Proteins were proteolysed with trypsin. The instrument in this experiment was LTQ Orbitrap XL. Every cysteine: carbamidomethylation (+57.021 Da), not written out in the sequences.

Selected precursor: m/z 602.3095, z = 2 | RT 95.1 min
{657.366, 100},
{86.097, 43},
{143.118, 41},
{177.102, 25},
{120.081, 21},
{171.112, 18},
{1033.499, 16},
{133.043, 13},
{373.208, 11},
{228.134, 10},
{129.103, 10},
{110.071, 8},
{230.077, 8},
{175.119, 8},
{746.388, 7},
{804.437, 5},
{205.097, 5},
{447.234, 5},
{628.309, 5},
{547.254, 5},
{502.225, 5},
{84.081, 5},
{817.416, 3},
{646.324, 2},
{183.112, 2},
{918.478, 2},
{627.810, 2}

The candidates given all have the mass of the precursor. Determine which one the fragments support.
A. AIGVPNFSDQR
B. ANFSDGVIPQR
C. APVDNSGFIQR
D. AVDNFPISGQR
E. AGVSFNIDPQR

(D)

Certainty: confident
Fragment assignments: y6+ at 657.366; immonium L/I at 86.097; a2+ at 143.118; immonium F at 120.081; b2+ at 171.112; y9+ at 1033.499; internal DN at 230.077; y1+ at 175.119; y7+ at 804.437; y4+ at 447.234; b5+ at 547.254; y8+ at 918.478